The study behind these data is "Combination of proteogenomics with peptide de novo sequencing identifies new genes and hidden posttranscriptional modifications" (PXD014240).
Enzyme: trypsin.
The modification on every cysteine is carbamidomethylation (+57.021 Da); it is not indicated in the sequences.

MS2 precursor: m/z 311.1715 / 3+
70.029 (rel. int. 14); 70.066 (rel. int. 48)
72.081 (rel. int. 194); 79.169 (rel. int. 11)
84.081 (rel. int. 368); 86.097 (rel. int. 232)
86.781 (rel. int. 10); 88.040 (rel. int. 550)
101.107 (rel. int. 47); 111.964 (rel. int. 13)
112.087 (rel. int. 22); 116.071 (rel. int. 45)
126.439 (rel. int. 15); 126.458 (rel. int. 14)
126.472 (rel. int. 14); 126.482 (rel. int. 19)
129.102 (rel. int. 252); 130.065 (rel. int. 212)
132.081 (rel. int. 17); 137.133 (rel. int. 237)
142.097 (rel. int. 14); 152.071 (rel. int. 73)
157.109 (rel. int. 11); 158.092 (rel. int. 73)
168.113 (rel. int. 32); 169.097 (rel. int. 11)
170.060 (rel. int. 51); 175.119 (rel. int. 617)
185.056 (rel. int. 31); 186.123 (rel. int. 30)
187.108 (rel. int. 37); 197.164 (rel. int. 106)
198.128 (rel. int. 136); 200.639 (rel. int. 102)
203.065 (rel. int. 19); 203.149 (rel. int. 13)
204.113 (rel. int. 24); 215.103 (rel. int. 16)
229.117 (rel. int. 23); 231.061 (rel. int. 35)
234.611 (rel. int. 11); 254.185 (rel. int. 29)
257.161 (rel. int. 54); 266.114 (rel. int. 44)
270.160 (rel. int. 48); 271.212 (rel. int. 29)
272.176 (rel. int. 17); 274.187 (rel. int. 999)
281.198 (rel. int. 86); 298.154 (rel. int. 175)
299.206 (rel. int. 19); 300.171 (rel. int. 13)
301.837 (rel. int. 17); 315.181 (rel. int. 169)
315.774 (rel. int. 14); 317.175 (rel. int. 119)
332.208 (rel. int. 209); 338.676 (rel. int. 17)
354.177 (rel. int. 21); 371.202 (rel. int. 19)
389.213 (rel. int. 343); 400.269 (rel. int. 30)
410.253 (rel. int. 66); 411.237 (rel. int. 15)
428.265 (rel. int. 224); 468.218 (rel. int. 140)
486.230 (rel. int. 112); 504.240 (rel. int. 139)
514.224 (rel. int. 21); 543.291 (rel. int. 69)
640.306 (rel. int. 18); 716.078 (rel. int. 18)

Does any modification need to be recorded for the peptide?
No modification to report.

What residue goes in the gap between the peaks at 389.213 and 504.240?
The residue matching the gap of 115.027 is aspartate (D), residue mass 115.027.

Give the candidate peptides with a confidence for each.
KWIDDVR
ID confidence: 99%

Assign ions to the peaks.
y2 (274.187); y1 (175.119); imm(D) (88.040); imm(K-NH3) (84.081); y3 (389.213); imm(L/I) (86.097); b3 (428.265); imm(V) (72.081); b2-NH3 (298.154); b2 (315.181); y4 (504.240); y4-H2O (486.230); b2++ (158.092); b4 (543.291); b3-H2O (410.253); y2-NH3 (257.161); a1 (101.107); int. DV-CO (187.108); int. DD (231.061); a3 (400.269); int. ID (229.117); imm(R-NH3) (112.087); y3-H2O (371.202); int. DD-CO (203.065); b5-H2O (640.306); int. WI-CO (272.176); int. DV (215.103); b3-NH3 (411.237); int. WI (300.171); y1-H2O (157.109)

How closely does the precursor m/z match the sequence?
The calculated m/z equals 311.1714; accordingly, the error equals +0.4 ppm.

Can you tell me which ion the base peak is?
Peak m/z 274.187 -> y2: the last 2 residues (VR), charge 1+.

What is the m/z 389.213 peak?
The ion y3 gives the peak at m/z 389.213; it corresponds to the last 3 residues (DVR), charge 1+.

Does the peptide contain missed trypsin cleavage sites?
1, C-terminal to K1.